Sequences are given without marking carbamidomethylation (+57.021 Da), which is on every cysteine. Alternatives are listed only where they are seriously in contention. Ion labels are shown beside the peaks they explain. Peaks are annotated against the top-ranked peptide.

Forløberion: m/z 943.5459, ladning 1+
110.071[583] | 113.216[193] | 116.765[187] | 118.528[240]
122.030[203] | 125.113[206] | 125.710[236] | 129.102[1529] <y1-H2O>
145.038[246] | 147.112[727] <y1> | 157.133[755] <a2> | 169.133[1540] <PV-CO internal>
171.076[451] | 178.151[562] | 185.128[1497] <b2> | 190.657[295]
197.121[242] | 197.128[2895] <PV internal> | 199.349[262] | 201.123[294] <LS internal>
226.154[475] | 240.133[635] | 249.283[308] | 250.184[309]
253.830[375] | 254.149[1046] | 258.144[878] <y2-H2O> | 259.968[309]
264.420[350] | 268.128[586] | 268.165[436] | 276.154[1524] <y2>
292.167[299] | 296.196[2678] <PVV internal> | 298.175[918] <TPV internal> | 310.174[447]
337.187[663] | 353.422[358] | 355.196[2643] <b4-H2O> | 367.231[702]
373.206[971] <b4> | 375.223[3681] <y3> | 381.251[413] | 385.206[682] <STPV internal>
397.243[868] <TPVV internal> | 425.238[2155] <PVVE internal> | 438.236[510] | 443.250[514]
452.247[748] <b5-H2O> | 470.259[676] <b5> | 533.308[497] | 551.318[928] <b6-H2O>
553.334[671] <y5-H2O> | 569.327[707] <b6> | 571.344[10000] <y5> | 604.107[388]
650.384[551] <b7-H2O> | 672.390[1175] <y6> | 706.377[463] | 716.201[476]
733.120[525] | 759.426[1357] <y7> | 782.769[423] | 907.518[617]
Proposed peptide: ALSTPVVEK
Probability: 99%
PTMs: none; Calculated mass: 942.5386 Da; Intensity explained: 73%; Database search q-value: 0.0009; Protein match: Transcription initiation factor IIE subunit beta (GTF2E2, P29084); Residues: 16-24; Organism: Homo sapiens; Precursor neutral mass: 942.539 Da

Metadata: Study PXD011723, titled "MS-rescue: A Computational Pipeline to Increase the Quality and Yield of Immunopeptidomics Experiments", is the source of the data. Organism(s): Homo sapiens. No protease was added before measurement. Which instrument? Orbitrap Fusion Lumos.